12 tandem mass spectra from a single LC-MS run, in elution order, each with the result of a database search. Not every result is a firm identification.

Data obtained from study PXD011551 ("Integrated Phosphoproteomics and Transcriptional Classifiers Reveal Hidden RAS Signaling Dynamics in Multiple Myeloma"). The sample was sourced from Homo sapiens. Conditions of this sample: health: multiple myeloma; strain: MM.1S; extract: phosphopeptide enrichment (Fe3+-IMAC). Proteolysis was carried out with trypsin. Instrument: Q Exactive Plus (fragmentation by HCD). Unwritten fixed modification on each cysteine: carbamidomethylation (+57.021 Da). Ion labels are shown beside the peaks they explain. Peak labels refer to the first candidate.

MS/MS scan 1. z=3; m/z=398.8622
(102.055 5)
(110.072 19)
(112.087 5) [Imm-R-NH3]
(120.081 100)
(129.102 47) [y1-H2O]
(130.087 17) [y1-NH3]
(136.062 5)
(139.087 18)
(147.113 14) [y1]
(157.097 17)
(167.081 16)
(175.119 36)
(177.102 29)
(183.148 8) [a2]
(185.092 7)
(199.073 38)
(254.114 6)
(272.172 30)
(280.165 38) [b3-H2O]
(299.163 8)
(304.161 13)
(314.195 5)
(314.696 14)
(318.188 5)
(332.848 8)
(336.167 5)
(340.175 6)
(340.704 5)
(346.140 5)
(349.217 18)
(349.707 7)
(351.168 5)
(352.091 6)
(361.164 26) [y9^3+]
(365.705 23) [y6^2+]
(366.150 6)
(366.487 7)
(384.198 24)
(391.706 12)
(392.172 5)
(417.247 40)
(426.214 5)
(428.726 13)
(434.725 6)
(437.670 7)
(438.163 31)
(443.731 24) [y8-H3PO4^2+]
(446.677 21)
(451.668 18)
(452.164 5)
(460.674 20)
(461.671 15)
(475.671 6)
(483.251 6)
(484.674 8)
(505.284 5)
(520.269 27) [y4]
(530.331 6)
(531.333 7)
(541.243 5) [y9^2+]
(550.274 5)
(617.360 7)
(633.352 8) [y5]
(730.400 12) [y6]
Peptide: LPSS[Phospho]PLGCRK
Confidence: 50%
Next best: LPS[Phospho]SPLGCRK (prob. 45%)
The doubt is over which residue is modified.

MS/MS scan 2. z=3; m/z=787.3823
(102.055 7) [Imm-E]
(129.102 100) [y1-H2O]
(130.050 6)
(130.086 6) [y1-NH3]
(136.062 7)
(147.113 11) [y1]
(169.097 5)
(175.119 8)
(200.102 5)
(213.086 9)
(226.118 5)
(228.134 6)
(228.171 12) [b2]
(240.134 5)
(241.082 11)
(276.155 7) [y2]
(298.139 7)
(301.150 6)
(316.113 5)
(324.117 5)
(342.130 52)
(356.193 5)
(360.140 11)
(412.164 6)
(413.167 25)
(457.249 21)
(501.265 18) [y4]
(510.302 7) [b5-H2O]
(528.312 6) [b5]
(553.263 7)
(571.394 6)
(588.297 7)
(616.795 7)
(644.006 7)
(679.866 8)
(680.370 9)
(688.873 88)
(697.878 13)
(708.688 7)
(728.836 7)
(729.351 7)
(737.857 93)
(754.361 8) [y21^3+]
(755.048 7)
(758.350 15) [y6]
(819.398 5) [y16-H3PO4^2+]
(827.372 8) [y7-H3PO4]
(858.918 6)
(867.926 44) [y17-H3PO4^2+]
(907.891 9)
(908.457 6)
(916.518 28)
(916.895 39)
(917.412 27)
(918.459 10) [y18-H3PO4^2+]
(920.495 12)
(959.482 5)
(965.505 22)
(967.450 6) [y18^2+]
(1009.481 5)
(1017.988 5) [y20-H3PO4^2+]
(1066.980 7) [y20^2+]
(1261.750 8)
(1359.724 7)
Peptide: VKAQTPPGPSLSGSKS[Phospho]PCPQEK
Confidence: 70%
Next best: VKAQTPPGPSLS[Phospho]GSKSPCPQEK (prob. 5%); VKAQTPPGPSLSGS[Phospho]KSPCPQEK (prob. 5%); another sequence or form (prob. 20%)
The doubt is over which residue is modified.

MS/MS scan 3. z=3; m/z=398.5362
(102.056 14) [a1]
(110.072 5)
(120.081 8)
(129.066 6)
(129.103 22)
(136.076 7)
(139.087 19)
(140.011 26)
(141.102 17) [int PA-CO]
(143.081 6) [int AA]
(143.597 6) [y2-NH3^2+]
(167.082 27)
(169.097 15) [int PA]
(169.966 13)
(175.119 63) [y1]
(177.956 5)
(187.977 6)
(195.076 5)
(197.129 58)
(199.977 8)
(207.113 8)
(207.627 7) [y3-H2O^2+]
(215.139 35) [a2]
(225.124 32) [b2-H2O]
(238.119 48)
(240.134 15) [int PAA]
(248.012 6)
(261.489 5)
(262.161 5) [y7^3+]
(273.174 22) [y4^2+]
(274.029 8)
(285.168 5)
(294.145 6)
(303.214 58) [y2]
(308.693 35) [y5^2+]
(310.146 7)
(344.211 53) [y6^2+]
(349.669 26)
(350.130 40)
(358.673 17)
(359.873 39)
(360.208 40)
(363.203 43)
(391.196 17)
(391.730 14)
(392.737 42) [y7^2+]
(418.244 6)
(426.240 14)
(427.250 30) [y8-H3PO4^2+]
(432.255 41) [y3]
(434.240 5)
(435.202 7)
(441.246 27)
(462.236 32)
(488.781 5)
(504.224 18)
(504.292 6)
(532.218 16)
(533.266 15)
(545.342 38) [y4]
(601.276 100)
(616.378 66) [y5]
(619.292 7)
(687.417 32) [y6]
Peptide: ELS[Phospho]PAALEKR
Confidence: 99%
Matched intensity: 44%

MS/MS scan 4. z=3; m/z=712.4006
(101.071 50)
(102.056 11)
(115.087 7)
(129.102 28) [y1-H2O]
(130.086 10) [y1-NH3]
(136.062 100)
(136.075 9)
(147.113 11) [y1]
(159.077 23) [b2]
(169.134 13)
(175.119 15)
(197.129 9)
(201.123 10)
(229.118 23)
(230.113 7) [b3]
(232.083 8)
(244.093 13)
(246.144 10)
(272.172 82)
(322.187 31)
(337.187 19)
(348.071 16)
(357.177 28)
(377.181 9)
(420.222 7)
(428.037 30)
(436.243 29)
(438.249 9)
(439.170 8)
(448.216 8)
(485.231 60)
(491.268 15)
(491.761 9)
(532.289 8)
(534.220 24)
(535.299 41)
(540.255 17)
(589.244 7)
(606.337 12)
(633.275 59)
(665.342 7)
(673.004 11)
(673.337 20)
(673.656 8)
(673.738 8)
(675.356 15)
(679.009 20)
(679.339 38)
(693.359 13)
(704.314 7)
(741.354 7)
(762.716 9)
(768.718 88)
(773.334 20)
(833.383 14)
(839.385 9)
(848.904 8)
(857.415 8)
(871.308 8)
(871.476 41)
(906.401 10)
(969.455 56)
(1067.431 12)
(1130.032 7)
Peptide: TGASSLLNKSS[Phospho]PVKKPSLLK
Confidence: 30%
Next best: TGASSLLNKSSPVKKPS[Phospho]LLK (prob. 15%); TGASSLLNKS[Phospho]SPVKKPSLLK (prob. 10%); another sequence or form (prob. 45%)
The doubt is over which residue is modified.

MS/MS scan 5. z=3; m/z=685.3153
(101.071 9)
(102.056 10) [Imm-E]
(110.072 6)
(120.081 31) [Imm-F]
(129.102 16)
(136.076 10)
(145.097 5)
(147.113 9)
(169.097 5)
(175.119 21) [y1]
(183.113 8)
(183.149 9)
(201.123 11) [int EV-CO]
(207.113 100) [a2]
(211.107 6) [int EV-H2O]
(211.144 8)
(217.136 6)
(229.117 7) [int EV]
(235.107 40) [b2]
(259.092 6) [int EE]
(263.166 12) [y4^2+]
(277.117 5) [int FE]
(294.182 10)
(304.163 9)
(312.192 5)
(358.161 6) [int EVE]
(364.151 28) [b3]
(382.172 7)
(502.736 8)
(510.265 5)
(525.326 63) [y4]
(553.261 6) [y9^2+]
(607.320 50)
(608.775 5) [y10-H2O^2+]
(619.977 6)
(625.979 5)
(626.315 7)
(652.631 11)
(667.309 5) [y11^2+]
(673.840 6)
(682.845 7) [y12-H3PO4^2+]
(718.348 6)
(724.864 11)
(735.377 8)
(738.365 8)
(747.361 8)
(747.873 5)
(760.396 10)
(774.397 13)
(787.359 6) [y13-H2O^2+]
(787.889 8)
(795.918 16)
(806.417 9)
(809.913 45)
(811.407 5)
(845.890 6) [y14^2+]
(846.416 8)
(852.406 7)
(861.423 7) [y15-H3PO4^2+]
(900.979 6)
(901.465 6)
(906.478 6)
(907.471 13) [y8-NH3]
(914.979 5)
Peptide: SFEVEEVET[Phospho]PNSTPPRR
Confidence: 45%
Next best: SFEVEEVETPNST[Phospho]PPRR (prob. 30%); SFEVEEVETPNS[Phospho]TPPRR (prob. 25%)
The doubt is over which residue is modified.

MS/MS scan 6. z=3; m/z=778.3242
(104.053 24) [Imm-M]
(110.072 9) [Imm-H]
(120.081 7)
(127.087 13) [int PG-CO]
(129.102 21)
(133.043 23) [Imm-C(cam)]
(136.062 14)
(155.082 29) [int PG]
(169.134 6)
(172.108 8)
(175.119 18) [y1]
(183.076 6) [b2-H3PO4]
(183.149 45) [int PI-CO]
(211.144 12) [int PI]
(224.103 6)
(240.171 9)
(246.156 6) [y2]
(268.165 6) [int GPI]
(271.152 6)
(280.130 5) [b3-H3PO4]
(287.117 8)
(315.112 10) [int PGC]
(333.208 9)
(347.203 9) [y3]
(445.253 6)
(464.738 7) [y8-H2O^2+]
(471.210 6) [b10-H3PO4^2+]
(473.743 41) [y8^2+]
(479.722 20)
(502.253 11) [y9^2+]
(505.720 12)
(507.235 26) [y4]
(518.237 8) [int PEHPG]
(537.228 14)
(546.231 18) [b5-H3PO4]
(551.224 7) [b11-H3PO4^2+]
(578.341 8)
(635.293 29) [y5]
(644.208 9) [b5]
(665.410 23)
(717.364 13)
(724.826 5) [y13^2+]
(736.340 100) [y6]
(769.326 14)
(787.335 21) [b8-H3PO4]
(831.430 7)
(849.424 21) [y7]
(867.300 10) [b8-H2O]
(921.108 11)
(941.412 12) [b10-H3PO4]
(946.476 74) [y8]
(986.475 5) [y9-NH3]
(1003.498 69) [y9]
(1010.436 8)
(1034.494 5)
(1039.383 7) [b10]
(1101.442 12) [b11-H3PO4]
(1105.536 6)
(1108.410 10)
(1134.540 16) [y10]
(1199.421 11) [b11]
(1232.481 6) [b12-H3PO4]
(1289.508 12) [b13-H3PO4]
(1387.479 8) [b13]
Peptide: [Acetyl]-AS[Phospho]PEHPGSPGCMGPITQCTAR
Confidence: 98%
Matched intensity: 75%

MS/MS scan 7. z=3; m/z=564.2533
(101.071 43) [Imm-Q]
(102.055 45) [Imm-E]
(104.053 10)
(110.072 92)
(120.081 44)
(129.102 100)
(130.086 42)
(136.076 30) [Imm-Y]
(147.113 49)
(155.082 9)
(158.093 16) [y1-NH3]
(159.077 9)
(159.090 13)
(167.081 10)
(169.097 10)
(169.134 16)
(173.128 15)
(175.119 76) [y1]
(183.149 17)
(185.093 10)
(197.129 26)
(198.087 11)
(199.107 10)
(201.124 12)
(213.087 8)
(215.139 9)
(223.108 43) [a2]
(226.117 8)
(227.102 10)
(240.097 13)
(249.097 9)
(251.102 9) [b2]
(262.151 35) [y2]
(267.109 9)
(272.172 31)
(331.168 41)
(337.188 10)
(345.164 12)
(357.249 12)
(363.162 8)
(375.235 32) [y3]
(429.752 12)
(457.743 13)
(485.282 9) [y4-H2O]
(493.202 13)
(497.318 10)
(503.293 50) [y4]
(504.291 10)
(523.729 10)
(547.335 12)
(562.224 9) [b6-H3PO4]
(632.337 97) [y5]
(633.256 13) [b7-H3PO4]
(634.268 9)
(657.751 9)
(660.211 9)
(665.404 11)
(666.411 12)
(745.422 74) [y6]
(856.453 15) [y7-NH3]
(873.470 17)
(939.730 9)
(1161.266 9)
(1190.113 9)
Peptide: SYS[Phospho]AGNASQLEQLSR
Confidence: 85%
Next best: S[Phospho]YSAGNASQLEQLSR (prob. 10%)
The doubt is over which residue is modified.
Matched intensity: 41%

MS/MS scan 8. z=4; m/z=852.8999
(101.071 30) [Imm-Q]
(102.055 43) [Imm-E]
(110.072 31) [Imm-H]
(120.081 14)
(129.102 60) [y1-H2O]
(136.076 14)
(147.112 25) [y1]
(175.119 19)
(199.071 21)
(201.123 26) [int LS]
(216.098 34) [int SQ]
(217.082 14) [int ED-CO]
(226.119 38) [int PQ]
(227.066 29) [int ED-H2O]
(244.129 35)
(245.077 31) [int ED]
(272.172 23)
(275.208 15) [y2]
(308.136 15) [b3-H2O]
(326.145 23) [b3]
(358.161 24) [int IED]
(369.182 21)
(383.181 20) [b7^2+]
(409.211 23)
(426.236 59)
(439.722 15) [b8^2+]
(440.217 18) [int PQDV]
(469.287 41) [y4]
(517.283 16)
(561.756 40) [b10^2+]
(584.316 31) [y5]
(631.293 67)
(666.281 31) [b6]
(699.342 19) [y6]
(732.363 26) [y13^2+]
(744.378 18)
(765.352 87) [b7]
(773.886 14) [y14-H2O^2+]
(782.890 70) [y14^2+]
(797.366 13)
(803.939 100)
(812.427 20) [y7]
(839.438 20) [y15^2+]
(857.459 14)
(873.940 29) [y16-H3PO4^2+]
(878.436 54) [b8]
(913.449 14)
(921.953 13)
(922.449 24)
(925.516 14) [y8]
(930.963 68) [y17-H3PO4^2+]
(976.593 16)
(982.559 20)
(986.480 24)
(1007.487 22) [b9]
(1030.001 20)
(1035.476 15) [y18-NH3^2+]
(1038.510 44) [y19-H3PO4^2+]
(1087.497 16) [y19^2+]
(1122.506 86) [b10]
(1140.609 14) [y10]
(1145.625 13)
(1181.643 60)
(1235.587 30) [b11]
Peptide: TSHPQDVIEDLSQNS[Phospho]ITGEHSQLLDDGHKK
Confidence: 90%
Next best: TSHPQDVIEDLSQNSIT[Phospho]GEHSQLLDDGHKK (prob. 5%)
The doubt is over which residue is modified.
Matched intensity: 66%

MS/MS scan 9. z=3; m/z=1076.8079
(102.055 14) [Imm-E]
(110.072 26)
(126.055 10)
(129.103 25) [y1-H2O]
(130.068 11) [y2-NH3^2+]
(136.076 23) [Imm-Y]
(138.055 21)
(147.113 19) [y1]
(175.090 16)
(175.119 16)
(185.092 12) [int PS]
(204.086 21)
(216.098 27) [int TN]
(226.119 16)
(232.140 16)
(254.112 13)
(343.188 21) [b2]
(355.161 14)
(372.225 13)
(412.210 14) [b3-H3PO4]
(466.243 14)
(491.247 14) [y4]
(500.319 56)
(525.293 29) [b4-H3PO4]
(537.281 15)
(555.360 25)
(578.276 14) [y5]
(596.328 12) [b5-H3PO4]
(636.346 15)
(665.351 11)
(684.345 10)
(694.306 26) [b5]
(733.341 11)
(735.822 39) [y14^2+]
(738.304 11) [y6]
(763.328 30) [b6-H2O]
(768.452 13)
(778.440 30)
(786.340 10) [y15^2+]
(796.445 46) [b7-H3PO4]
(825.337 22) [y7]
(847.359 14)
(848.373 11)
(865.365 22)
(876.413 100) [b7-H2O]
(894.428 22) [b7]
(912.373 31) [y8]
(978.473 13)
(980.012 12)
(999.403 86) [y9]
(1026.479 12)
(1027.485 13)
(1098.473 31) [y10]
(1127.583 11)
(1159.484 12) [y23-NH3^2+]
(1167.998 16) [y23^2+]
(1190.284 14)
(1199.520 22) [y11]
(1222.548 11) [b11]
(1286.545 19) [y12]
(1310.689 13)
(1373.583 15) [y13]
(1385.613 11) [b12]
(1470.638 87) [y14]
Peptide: RWS[Phospho]LASLPSSGYGTNTPSSTVSSSCSSQEK
Confidence: 99%
Matched intensity: 63%

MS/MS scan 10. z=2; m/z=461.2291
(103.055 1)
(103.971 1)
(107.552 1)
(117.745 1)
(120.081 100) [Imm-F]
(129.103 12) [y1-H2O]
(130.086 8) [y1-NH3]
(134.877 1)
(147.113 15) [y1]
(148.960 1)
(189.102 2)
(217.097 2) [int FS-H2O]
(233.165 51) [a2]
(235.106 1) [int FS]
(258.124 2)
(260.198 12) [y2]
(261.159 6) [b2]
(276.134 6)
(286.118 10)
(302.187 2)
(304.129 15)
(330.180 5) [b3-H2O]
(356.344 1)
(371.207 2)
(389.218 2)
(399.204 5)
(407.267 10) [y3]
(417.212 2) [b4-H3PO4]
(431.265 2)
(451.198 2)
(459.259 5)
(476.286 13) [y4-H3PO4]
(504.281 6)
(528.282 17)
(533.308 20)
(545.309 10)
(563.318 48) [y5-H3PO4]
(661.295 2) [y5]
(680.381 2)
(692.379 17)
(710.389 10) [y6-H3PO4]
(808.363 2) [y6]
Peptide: LFSS[Phospho]FLK
Confidence: 80%
Next best: LFS[Phospho]SFLK (prob. 20%)
The doubt is over which residue is modified.

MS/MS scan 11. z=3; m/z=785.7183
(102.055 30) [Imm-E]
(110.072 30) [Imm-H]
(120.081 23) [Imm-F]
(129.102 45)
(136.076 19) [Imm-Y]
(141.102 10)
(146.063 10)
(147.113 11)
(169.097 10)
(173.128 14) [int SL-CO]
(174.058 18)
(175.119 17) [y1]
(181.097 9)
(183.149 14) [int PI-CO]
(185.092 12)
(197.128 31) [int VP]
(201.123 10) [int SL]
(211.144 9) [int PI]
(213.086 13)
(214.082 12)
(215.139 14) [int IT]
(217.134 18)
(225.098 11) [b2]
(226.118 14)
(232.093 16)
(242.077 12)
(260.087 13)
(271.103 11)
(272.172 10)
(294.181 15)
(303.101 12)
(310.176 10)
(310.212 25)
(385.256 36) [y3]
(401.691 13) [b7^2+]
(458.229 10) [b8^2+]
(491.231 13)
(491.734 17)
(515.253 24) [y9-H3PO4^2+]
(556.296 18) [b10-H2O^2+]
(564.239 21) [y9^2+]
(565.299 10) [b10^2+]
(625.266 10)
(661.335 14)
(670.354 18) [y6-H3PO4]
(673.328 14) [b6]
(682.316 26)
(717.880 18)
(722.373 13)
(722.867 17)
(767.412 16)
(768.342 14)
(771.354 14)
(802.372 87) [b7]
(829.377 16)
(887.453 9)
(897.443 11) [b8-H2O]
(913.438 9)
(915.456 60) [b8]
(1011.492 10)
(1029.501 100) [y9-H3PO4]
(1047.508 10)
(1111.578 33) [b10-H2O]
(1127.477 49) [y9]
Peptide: HSLYTAELITVPFDSES[Phospho]PIR
Confidence: 70%
Next best: HSLYTAELITVPFDS[Phospho]ESPIR (prob. 20%)
The doubt is over which residue is modified.

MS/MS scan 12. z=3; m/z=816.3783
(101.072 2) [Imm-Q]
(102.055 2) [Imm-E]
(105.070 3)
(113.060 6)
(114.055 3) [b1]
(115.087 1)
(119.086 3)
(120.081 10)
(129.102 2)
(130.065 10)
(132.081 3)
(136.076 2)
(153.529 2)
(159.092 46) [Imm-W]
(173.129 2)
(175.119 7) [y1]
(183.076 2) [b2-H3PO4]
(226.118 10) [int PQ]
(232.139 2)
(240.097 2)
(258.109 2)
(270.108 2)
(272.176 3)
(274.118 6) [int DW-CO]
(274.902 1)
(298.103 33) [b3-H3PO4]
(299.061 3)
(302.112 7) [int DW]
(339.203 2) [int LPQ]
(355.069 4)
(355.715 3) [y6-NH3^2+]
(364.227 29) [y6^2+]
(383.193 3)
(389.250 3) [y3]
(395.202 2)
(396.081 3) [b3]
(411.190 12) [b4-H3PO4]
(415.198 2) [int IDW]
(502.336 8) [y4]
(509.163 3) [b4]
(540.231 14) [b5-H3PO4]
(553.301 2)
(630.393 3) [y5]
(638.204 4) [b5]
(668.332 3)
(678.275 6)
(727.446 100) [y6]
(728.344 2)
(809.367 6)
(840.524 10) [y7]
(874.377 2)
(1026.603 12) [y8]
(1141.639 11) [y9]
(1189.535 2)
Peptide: [Acetyl]-AS[Phospho]DLESSLTS[Phospho]IDWLPQLTLR
Confidence: 40%
Next best: [Acetyl]-AS[Phospho]DLESSLT[Phospho]SIDWLPQLTLR (prob. 25%); [Acetyl]-AS[Phospho]DLESS[Phospho]LTSIDWLPQLTLR (prob. 20%); [Acetyl]-AS[Phospho]DLES[Phospho]SLTSIDWLPQLTLR (prob. 10%)
The doubt is over which residue is modified.